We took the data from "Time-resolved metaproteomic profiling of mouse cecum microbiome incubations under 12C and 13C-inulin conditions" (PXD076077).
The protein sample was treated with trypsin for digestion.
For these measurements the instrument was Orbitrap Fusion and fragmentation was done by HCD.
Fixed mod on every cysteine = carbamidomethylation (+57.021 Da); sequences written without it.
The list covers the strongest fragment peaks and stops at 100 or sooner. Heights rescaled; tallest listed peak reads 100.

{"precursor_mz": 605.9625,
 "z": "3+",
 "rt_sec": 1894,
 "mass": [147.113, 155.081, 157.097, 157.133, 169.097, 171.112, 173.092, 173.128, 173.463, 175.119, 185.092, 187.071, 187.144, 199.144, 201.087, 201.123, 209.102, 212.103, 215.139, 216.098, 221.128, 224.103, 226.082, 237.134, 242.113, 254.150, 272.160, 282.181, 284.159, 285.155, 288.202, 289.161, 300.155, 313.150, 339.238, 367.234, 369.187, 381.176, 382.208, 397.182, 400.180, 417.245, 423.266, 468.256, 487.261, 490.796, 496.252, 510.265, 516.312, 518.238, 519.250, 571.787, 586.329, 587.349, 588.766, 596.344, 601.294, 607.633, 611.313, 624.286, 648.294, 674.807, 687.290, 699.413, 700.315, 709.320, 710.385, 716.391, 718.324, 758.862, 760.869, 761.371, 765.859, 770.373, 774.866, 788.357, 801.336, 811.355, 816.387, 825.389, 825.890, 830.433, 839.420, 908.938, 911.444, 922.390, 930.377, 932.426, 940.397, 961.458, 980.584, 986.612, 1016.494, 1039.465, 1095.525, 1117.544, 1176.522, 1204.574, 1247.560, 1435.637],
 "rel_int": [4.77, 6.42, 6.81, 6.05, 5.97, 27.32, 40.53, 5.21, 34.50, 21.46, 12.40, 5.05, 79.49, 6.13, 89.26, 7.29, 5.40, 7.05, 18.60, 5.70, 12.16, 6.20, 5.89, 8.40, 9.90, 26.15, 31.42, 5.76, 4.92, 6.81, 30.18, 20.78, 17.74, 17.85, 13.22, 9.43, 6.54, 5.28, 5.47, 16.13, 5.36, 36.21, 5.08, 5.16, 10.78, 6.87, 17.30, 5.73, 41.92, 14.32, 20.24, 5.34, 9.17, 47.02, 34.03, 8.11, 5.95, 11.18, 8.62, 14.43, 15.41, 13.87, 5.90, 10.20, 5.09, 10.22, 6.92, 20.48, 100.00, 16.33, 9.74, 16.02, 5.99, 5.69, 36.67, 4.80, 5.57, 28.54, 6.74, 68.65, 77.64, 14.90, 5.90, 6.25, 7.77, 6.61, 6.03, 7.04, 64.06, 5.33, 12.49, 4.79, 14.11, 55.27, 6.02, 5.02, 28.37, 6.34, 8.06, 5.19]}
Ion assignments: y1 +R 175.119, y2 +L 288.202, y3 +E 417.245, y4 +V 516.312, y5 +A 587.349, y6 +E 716.391, y7 +N 830.433, y9 +GE 1016.494, y10 +T 1117.544, y11 +S 1204.574, y15²⁺ 758.862, b2 +AE 201.087, b3 +V 300.155, a2 173.092, a3 272.160, internal SGA 216.098, internal PSG-H2O 224.103, internal PSG 242.113, internal VPS 284.159, internal PSGA 313.150, internal PSGAS 400.180
Match: AEVPSGASTGENEAVELR 0.99
Intensity explained: 28%
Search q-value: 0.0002
Order not fixed by the main ion series: A1-E2, P4-A7, G10-E11